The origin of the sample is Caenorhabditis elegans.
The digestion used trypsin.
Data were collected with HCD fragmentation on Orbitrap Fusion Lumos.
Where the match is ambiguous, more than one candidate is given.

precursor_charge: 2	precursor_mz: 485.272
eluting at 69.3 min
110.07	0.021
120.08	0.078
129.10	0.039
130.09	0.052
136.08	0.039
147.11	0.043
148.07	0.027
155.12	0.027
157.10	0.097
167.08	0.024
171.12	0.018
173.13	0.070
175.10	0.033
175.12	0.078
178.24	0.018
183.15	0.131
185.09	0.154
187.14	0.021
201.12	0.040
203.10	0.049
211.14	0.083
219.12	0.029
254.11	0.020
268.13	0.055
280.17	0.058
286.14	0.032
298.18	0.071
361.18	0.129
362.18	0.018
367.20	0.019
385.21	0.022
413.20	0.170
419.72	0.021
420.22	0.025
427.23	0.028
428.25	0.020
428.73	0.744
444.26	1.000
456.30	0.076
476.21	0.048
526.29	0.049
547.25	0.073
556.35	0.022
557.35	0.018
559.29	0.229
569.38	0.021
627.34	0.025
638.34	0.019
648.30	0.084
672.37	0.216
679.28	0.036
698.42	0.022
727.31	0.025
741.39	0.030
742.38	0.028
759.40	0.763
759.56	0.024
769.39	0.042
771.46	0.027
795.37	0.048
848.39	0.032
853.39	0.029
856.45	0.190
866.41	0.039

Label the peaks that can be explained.
mz,ion
175.12,y1 +R
444.26,y4 +PAT
559.29,y5 +D
672.37,y6 +I
759.40,y7 +S
856.45,y8 +P
428.73,y8^2+
211.14,b2 +LP
298.18,b3 +S
526.29,b5 +ID
427.23,y4-17
741.39,y7-18
742.38,y7-17
419.72,y8-18^2+
420.22,y8-17^2+
280.17,b3-18
183.15,a2
157.10,int. PS-28
167.08,int. PS-18
173.13,int. SI-28
185.09,int. PS
201.12,int. SI
413.20,int. PSID

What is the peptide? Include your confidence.
1. LPSIDPATR 99%

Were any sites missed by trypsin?
None.

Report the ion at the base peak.
Peak at m/z 444.26, assigned y4: the last 4 residues (PATR), charge 1+.